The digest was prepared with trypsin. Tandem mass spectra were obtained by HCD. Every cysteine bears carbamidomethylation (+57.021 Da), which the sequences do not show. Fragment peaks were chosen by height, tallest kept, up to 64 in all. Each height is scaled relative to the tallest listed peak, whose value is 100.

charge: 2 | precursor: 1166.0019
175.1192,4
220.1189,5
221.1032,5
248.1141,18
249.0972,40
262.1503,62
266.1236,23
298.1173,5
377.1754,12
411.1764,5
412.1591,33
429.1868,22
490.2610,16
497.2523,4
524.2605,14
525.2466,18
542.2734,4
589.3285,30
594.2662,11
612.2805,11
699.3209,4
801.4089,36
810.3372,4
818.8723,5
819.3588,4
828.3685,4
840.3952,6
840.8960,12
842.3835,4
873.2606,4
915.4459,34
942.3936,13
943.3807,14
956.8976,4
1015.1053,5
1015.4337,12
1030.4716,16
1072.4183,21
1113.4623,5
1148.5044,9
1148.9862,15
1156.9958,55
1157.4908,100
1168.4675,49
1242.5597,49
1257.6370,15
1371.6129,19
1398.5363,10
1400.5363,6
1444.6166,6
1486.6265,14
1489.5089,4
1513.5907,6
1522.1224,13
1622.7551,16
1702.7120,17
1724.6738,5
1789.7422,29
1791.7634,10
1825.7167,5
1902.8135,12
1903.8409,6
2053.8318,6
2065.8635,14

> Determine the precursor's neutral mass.
It comes to 2329.989 Da, via (m/z − 1.00728) × 2.

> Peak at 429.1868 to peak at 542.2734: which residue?
Observed 113.0866, residue mass 113.0841, matched to leucine or isoleucine (L/I).

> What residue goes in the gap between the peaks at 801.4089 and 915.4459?
For a gap of 114.0370, the match is asparagine (N), with residue mass 114.0429.

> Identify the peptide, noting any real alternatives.
1) QHYLSSEDEPDDNPDVLDSR - 99%

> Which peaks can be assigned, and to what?
y1 at 175.1192, y2 at 262.1503, y3 at 377.1754, y4 at 490.2610, y5 at 589.3285, y7 at 801.4089, y8 at 915.4459, y9 at 1030.4716, y11 at 1242.5597, y12 at 1371.6129, y13 at 1486.6265, y15 at 1702.7120, y16 at 1789.7422, y17 at 1902.8135, y18 at 2065.8635, b2 at 266.1236, b3 at 429.1868, b4 at 542.2734, b2-H2O at 248.1141, b2-NH3 at 249.0972, b3-H2O at 411.1764, b3-NH3 at 412.1591, b4-H2O at 524.2605, b4-NH3 at 525.2466, b5-NH3 at 612.2805, b6-NH3 at 699.3209, b8-H2O at 942.3936, b8-NH3 at 943.3807, b9-NH3 at 1072.4183, b10-H2O at 1168.4675, b12-H2O at 1398.5363, b13-NH3 at 1513.5907, b15-H2O at 1724.6738, precursor-H2O++ at 1156.9958, precursor-NH3++ at 1157.4908

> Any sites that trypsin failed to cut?
Count: 0.

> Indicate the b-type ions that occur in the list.
b2, b3 and b4.

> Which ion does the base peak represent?
You are looking at precursor-NH3++ at m/z 1157.4908, which corresponds to the whole peptide after loss of ammonia.